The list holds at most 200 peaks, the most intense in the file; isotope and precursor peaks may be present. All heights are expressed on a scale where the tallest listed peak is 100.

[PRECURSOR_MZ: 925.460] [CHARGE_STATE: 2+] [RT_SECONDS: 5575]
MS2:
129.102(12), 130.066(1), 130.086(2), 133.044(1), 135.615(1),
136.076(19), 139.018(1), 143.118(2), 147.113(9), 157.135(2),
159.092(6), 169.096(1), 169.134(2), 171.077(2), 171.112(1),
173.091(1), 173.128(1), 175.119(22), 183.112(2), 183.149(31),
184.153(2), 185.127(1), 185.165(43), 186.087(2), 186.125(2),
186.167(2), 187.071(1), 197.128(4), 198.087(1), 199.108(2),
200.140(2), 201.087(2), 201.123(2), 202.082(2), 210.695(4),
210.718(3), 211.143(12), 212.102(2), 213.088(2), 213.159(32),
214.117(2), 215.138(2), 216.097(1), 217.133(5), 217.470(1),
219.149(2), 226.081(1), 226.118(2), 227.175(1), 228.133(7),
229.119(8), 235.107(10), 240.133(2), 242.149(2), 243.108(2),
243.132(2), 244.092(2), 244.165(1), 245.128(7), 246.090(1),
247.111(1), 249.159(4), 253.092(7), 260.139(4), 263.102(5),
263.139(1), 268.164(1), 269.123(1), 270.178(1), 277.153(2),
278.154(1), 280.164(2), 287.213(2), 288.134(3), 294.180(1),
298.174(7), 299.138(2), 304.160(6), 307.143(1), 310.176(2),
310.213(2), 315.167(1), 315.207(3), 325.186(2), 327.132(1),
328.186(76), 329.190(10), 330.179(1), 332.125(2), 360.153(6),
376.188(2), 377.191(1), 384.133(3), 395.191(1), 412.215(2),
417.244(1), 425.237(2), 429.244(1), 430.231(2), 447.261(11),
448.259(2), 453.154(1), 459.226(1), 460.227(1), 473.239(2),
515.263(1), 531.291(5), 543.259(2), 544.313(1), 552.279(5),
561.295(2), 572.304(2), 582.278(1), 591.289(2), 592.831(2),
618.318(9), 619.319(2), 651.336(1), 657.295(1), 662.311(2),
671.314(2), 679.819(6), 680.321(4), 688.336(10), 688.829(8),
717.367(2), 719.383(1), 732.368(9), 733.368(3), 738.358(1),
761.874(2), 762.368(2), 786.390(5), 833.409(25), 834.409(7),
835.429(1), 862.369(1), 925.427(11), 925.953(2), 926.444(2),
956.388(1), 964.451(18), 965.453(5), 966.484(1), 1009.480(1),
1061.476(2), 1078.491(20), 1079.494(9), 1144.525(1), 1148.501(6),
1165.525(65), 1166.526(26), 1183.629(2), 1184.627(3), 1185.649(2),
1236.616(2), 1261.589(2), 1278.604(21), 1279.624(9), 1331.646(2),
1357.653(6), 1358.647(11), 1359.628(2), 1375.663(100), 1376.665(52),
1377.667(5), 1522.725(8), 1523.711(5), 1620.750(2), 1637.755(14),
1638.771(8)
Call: VIDFPISNMTNSNIER (near certain, 99%)
Chemical formula: C79H128N22O27S
Calculated mass: 1848.9040 Da
Share of listed intensity explained: 75%
Backbone bonds with an ion: 14 of 15
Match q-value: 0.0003
Residues the ladder does not order: V1-I2
Fragment assignments:
ion	m/z
IS-CO internal	173.128
y1	175.119
IS-H2O internal	183.112
PI-CO internal	183.149
PI-CO internal isotope	184.153
a2	185.165
a2 isotope	186.167
TN-H2O internal	198.087
NI-CO internal	200.140
IS internal	201.123
SN internal	202.082
PI internal	211.143
b2	213.159
IE-CO internal	215.138
TN internal	216.097
FP-CO internal	217.133
NI internal	228.133
ID internal	229.119
DF-CO internal	235.107
IE internal	243.132
FP internal	245.128
NM internal	246.090
DF internal	263.102
PIS-H2O internal	280.164
PIS internal	298.174
y2	304.160
b3-H2O	310.176
ISN internal	315.167
b3	328.186
b3 isotope	329.190
DFP internal	360.153
IDF internal	376.188
PISN internal	412.215
y3	417.244
IDFP internal	473.239
y4	531.291
PISNM internal	543.259
a5	544.313
b5	572.304
y5	618.318
y5 isotope	619.319
y12-NH3²⁺	679.819
y12-NH3²⁺ isotope	680.321
y12²⁺	688.336
y6	732.368
y6 isotope	733.368
y13²⁺	761.874
y7	833.409
y7 isotope	834.409
y8	964.451
y8 isotope	965.453
y9-NH3	1061.476
y9	1078.491
y9 isotope	1079.494
y10-NH3	1148.501
y10	1165.525
y10 isotope	1166.526
y11-NH3	1261.589
y11	1278.604
y12-H2O	1357.653
y12-NH3	1358.647
y12	1375.663
y12 isotope	1376.665
y12 2nd isotope	1377.667
y13	1522.725
y14	1637.755
y14 isotope	1638.771

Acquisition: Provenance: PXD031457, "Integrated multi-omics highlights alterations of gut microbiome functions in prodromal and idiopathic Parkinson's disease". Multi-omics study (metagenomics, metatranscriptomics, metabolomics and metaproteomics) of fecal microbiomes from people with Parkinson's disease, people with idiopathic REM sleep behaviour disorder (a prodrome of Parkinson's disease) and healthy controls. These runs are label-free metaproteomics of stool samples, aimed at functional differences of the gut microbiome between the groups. Experimental condition: organism: human gut metagenome; material: feces. The digest was prepared with trypsin. These spectra were measured on Q Exactive HF.